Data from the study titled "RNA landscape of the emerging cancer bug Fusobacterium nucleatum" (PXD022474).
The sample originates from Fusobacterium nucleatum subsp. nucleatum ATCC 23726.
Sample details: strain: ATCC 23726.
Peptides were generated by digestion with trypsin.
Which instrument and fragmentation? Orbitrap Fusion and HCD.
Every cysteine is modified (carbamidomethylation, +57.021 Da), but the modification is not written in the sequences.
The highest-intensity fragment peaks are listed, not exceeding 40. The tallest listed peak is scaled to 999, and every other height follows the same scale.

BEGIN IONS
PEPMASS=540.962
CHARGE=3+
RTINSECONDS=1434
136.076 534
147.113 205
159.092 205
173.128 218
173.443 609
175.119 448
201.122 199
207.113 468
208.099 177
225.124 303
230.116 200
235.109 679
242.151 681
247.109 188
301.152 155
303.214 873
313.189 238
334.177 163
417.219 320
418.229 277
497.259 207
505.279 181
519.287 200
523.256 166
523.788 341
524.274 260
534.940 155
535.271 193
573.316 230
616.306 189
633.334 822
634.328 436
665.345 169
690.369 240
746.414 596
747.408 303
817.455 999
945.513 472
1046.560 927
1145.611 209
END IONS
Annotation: 175.12 (y1 +R), 303.21 (y2 +K), 519.29 (y4 +TD), 633.33 (y5 +N), 746.41 (y6 +I), 817.46 (y7 +A), 945.51 (y8 +Q), 1046.56 (y9 +T), 523.79 (y9++), 1145.61 (y10 +V), 573.32 (y10++), 690.37 (y12++ +AY), 242.15 (b2 +LQ), 313.19 (b3 +A), 616.31 (y5-NH3), 225.12 (b2-NH3), 173.13 (int VT-CO), 201.12 (int VT), 207.11 (int AY-CO), 230.12 (int TQ), 235.11 (int AY), 301.15 (int TQA), 334.18 (int AYV), 136.08 (imm. Y)
Candidate: LQAYVTQAINTDKR
Conf.: near certain, 99%
Modified residues: none | Elemental formula: C70H117N21O23 | Calculated mass: 1619.8631 Da | Cleavages seen: 11 of 13 | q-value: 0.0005 | Protein's organism: Fusobacterium nucleatum | Neutral mass: 1619.864 Da